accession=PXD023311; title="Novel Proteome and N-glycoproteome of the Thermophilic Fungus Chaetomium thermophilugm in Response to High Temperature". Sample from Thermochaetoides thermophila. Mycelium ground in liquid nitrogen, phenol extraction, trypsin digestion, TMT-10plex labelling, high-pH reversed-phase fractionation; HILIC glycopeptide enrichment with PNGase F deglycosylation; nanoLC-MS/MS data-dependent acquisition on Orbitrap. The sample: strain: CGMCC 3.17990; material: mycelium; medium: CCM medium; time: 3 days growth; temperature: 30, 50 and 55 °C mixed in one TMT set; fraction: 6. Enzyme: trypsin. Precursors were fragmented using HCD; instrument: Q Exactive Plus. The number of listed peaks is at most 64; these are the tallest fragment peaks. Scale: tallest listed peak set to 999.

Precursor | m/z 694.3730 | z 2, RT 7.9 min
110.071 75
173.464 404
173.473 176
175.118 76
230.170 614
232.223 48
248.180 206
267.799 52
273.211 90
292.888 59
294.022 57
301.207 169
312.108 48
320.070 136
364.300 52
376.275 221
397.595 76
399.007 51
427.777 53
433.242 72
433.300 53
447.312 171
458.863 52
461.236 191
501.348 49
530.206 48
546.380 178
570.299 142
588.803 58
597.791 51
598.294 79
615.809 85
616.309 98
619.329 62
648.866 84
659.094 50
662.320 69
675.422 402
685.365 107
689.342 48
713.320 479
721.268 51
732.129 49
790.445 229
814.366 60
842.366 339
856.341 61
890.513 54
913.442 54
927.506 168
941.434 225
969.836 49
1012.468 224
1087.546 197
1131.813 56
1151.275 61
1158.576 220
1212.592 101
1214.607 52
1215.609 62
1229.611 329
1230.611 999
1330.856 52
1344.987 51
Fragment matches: y(1) (376.275) | y(2) (447.312) | y(3) (546.380) | y(4) (675.422) | y(5) (790.445) | y(6) (927.506) | y(7) (1087.546) | b(1) (301.207) | b(2) (461.236) | b(3) (598.294) | b(4) (713.320) | b(5) (842.366) | b(6) (941.434) | b(7) (1012.468) | a(1) (273.211) | a(2) (433.242) | a(3) (570.299) | a(5) (814.366) | a(6) (913.442) | parent-H2O 2+ (685.365) | Imm-H (110.071) | tag ion (230.170)
Best hit: (tmt)-AC(cam)HDEVAK(tmt), almost certain
Share of listed intensity explained: 50%
Bonds covered: 7 of 7
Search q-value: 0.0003
From protein: Acylglycerone-phosphate reductase-like protein (CTHT_0037250, G0S7W7)
Protein positions: 68-75
Taxon: Chaetomium thermophilum
Observed mass: 1386.731 Da